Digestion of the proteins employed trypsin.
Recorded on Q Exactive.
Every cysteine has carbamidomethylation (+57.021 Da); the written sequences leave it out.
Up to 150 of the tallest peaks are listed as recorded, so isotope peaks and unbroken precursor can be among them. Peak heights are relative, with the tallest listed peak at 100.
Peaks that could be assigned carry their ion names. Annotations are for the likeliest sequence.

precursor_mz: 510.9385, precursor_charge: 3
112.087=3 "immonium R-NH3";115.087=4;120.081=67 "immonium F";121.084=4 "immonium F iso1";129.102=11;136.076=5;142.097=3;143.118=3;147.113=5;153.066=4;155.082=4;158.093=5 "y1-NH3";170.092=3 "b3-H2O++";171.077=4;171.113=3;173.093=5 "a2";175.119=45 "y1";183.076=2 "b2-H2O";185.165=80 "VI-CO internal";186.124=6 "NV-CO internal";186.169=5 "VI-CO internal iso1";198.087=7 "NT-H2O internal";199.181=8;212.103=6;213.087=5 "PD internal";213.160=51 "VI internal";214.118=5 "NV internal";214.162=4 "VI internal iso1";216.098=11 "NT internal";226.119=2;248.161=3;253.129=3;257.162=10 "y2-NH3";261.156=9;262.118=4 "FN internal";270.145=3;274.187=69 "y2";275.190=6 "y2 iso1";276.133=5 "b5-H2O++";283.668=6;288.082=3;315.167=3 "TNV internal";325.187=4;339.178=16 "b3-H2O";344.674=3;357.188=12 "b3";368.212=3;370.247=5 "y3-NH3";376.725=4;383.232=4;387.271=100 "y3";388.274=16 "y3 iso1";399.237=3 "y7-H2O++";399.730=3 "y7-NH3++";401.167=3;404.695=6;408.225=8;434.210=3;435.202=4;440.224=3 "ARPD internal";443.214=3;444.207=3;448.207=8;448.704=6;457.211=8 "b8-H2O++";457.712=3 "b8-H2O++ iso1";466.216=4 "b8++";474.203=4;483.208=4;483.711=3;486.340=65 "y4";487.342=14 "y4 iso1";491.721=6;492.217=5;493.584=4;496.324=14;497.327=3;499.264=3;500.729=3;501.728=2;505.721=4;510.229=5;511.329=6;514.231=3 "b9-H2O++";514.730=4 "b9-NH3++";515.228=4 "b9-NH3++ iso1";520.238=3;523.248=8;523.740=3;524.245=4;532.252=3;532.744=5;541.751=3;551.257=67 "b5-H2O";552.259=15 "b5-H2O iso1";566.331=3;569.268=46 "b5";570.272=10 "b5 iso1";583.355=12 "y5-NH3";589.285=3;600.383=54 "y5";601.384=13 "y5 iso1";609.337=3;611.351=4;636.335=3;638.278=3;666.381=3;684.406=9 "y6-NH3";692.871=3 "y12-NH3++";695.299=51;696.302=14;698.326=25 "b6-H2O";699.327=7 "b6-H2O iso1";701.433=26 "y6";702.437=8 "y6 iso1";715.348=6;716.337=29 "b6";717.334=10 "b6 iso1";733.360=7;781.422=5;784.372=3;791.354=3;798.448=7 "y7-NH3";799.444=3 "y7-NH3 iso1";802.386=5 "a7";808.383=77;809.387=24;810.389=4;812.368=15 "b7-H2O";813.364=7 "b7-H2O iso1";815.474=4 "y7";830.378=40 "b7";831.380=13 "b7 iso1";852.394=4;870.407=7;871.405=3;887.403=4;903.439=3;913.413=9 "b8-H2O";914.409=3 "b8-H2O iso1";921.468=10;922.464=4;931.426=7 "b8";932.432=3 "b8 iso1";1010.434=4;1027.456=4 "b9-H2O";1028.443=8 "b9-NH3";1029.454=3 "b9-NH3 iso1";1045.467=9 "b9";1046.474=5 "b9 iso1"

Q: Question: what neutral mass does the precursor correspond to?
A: It comes to 1529.794 Da, via (m/z − 1.00728) × 3.

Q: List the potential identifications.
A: EARPDFNTNVIVR - 0.99

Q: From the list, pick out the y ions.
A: y1, y2, y3, y4, y5, y6 and y7.

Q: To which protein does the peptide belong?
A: Parvulin-like PPIase (F7D13_15210, A0ABX6EKK5, Methylocystis rosea), residues 539 to 551 (shared; other genes: 1).

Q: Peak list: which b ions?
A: b3, b5, b6, b7, b8 and b9.